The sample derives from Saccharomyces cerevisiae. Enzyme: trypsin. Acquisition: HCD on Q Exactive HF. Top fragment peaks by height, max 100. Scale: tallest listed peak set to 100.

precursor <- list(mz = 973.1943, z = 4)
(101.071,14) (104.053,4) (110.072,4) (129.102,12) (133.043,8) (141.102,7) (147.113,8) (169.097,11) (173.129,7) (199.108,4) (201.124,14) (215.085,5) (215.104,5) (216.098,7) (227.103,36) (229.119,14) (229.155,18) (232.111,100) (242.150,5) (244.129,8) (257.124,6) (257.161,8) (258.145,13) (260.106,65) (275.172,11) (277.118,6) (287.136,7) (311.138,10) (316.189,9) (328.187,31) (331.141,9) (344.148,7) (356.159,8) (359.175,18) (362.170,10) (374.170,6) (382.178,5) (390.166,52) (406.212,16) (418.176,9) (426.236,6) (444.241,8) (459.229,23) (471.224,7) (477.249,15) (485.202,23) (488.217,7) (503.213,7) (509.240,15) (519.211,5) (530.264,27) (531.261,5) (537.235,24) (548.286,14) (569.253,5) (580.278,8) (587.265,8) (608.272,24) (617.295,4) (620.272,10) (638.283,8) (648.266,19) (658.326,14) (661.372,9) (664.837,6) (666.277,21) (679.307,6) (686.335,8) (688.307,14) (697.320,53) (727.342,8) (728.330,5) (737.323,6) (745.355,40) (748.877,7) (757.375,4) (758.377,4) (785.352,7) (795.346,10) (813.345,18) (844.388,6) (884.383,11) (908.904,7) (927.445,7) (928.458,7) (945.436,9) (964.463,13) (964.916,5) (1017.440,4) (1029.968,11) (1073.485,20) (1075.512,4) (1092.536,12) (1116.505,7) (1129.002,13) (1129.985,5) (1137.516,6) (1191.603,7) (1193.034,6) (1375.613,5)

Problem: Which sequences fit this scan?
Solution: C(+57.02)VVEDDKVSLDDLQQSIEEDEDHVQSTDIAAMQK 99%

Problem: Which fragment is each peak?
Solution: 232.111: a2, 260.106: b2, 328.187: int. VVE, 1073.485: y19²⁺, 359.175: b3, 406.212: y3, 477.249: y4, 548.286: y5, 688.307: b12²⁺, 101.071: Imm-Q, 258.145: y2-NH3, 1129.002: y20-NH3²⁺, 129.102: y1-H2O, 1092.536: y10, 275.172: y2, 1029.968: y18²⁺, 661.372: y6, 945.436: b8, 331.141: int. AMQ, 147.113: y1, 133.043: a1, 257.161: y2-H2O, 488.217: b4, 908.904: y16²⁺, 344.148: int. VED, 1191.603: y11, 844.388: y15²⁺, 679.307: b12-H2O²⁺, 1137.516: y20²⁺, 1193.034: y21-NH3²⁺, 664.837: y12²⁺, 964.916: y17-NH3²⁺, 1375.613: b12, 531.261: y5-NH3, 110.072: Imm-H, 1075.512: y10-NH3, 104.053: Imm-M

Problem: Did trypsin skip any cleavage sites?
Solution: The enzyme failed to cut after K7, giving a count of 1.

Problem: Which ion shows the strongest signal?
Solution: The ion observed at m/z 232.111 is a2. It represents the first 2 residues (CV), charge 1+, minus CO.

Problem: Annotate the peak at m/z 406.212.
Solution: The peak at m/z 406.212 comes from y3, that is, the last 3 residues (MQK), charge 1+.

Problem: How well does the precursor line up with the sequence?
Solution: Calc. m/z 973.1952, error -0.9 ppm.